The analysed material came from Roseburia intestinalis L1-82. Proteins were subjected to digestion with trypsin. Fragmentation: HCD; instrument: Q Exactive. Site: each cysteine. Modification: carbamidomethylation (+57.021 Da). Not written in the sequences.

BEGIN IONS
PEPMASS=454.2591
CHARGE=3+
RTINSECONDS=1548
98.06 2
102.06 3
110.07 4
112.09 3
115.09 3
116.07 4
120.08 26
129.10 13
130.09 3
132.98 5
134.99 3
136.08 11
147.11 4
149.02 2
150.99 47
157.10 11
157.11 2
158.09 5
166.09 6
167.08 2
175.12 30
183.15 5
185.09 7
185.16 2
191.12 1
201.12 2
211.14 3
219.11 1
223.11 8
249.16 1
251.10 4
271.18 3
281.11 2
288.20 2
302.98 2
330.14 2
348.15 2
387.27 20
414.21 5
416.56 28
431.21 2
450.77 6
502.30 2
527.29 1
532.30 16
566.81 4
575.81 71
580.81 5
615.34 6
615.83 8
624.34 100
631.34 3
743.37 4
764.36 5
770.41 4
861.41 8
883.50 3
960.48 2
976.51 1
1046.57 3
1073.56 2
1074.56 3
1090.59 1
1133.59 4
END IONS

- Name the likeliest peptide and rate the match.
  IPSYIREDVLR (confidence 99%)

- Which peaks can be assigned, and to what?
  102.06: imm E
112.09: imm R-NH3
136.08: imm Y
157.10: int. PS-CO
157.11: y(1)-H2O
158.09: y(1)-NH3
167.08: int. PS-H2O
175.12: y(1)
183.15: a(2)
185.09: int. PS
211.14: b(2)
223.11: int. SY-CO
251.10: int. SY
271.18: y(2)-NH3
288.20: y(2)
330.14: int. PSY-H2O
348.15: int. PSY
387.27: y(3)
416.56: y(10)^3
450.77: y(7)^2
502.30: y(4)
532.30: y(8)^2
566.81: y(9)-H2O^2
575.81: y(9)^2
615.34: y(10)-H2O^2
615.83: y(10)-NH3^2
624.34: y(10)^2
631.34: y(5)
770.41: y(6)-NH3
883.50: y(7)-NH3
1046.57: y(8)-NH3
1073.56: b(9)
1074.56: b(9) isotope
1133.59: y(9)-NH3